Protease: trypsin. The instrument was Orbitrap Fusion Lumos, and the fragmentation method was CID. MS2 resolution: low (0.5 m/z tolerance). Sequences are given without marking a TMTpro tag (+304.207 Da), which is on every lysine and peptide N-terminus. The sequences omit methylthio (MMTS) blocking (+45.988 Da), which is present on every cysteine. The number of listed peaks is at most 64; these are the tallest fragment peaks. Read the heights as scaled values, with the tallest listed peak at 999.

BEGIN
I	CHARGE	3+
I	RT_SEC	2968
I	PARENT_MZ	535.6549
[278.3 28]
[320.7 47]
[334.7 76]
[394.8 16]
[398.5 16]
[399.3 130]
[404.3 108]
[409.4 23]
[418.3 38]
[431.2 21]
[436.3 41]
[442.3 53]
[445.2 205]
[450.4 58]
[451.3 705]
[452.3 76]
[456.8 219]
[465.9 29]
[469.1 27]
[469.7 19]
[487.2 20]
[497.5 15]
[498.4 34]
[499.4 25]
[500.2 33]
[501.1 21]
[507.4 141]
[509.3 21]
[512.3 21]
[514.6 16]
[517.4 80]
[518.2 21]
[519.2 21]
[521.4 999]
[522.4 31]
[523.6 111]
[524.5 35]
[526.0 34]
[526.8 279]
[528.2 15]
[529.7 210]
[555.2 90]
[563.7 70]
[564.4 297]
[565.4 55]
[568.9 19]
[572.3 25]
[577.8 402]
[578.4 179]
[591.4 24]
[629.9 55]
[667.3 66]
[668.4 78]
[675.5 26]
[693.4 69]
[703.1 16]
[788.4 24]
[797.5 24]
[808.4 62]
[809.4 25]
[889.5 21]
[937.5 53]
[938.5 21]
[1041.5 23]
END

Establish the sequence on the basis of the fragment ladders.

Precursor at m/z 535.6549 and 3+, hence neutral mass 1603.943 Da.

We read the y series from the C-terminus, starting from water plus a proton (19.018):
y1 451.3: +432.3 = K(+304.21)
y2 564.4: +113.1 = L/I
y3 693.4: +129.0 = E
y4 808.4: +115.0 = D
y5 937.5: +129.1 = E
The last y ion falls 667.5 short of MH+, which corresponds to unidentified residues

Reading from the N-terminal end, the b series starts at a proton (1.007):
b1 442.3: +441.3 = H with the terminal +304.21
b2 555.2: +112.9 = L/I
b3 668.4: +113.2 = L/I
b4 797.5: +129.1 = E
b6 1041.5: +244.0 = a gap, perhaps D + E, or F + P, or L/I + M, or M(+15.99) + P
MH+ less water exceeds the last b ion by 545.4, corresponding to a gap, perhaps K(+304.21) + L/I

Matched peptide: HIIEDEIK. Calculated mass: 1603.943 Da. The steps do not tell L from I, so the letters chosen there are not shown by the ladders.

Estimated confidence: high
Interpreted peaks:
451.3  y1
564.4  y2
693.4  y3
808.4  y4
937.5  y5
526.0  y6^2
442.3  b1
555.2  b2
668.4  b3
334.7  b3^2
797.5  b4
399.3  b4^2
456.8  b5^2
1041.5  b6
521.4  b6^2
577.8  b7^2
675.5  y3-18
529.7  prec-18^3
452.3  y1+i
565.4  y2+i
809.4  y4+i
938.5  y5+i